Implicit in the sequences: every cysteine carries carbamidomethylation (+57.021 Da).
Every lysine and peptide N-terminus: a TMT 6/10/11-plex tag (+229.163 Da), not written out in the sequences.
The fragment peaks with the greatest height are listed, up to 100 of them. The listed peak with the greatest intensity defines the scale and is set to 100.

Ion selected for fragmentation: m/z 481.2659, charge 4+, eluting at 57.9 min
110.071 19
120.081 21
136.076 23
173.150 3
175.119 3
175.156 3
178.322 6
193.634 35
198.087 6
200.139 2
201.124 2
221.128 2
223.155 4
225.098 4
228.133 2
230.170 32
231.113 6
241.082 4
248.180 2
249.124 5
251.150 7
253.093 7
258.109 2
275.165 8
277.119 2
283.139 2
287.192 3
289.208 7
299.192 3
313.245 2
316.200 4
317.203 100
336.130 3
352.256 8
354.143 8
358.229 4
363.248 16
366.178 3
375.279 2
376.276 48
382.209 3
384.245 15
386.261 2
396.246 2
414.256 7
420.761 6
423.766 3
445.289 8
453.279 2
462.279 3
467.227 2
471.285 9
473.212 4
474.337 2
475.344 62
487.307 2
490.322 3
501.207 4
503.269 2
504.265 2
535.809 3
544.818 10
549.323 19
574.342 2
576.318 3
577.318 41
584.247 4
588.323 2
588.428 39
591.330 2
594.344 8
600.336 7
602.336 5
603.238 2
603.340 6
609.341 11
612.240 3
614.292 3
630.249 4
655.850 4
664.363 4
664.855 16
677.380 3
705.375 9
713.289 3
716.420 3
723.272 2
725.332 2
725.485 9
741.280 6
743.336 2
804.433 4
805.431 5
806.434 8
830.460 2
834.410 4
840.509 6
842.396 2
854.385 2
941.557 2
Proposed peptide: SPYQEFTDHLVK (confidence 99%)
PTMs: only the fixed ones
Calculated monoisotopic mass: 1921.0351 Da
Cleavages seen: 11 of 11
Source protein: Small ribosomal subunit protein uS5 (RPS2, P15880)
Protein positions: 264-275
Stretches of unproven order: none
Annotation: [(376.28, "y1"), (475.34, "y2"), (588.43, "y3"), (725.49, "y4"), (363.25, "y4 2+"), (840.51, "y5"), (420.76, "y5 2+"), (941.56, "y6"), (471.29, "y6 2+"), (544.82, "y7 2+"), (609.34, "y8 2+"), (317.20, "b1"), (414.26, "b2"), (577.32, "b3"), (705.38, "b4"), (834.41, "b5"), (462.28, "y6-H2O 2+"), (535.81, "y7-H2O 2+"), (600.34, "y8-H2O 2+"), (664.36, "y9-H2O 2+"), (664.86, "y9-NH3 2+"), (396.25, "b2-H2O"), (289.21, "a1"), (386.26, "a2"), (549.32, "a3"), (677.38, "a4"), (221.13, "internal-FT-CO"), (223.16, "internal-HL-CO"), (225.10, "internal-DH-CO"), (231.11, "internal-FT-H2O"), (249.12, "internal-FT"), (251.15, "internal-HL"), (253.09, "internal-DH"), (258.11, "internal-QE"), (277.12, "internal-EF"), (336.13, "internal-TDH-H2O"), (354.14, "internal-TDH"), (366.18, "internal-DHL"), (467.23, "internal-TDHL"), (501.21, "internal-FTDH"), (110.07, "imm(H)"), (120.08, "imm(F)"), (136.08, "imm(Y)"), (230.17, "intact tag")]

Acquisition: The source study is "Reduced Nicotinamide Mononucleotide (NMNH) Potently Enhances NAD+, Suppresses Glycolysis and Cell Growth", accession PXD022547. The material is from Homo sapiens. The peptides result from digestion with trypsin. Precursors were fragmented using HCD; instrument: Orbitrap Fusion Lumos.